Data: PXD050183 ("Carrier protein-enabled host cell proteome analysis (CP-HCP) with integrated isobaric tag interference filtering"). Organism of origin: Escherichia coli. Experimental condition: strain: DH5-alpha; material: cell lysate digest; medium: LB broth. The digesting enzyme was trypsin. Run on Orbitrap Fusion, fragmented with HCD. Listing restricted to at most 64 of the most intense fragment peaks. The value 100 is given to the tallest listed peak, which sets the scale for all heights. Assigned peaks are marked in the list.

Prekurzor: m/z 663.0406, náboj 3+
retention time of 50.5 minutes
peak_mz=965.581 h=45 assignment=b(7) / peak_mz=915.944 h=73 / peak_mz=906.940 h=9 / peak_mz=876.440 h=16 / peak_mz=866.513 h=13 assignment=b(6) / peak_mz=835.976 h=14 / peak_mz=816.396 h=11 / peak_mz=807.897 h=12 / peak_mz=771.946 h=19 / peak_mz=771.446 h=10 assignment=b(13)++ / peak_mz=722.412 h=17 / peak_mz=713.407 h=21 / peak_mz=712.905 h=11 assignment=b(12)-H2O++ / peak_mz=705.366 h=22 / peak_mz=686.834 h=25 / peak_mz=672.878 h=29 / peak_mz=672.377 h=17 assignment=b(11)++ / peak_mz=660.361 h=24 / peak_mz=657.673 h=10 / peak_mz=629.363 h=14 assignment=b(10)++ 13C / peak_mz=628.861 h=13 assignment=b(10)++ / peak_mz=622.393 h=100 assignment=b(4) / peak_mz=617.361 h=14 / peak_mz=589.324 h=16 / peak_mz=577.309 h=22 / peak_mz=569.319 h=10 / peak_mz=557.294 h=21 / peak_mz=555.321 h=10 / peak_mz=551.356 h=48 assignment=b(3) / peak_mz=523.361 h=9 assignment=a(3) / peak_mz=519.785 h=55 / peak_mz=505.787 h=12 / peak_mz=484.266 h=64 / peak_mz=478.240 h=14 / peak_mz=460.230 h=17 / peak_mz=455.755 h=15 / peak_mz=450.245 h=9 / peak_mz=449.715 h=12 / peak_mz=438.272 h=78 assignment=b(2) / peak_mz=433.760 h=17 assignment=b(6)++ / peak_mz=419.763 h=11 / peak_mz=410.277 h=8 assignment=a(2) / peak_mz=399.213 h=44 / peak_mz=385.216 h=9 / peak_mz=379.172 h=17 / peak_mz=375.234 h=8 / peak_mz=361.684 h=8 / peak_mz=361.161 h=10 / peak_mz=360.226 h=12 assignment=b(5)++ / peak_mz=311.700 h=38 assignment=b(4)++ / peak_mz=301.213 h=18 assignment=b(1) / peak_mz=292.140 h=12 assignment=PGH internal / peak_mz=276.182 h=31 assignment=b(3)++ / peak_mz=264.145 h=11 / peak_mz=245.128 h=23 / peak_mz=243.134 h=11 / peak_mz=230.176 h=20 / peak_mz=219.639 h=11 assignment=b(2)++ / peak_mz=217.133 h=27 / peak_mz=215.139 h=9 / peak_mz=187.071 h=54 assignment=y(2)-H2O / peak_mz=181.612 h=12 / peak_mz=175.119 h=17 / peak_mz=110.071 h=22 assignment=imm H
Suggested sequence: (tmt)-AHLAPFVPGHSVVQIEG, 99%
Formula: C89[13C]4H144N23[15N]O24; Error: +5.5 ppm; Bonds covered: 10 of 16; From protein: Glycine dehydrogenase (decarboxylating) (gcvP, Q8XD33); Stretches of unproven order: P8-H10, Q14-G17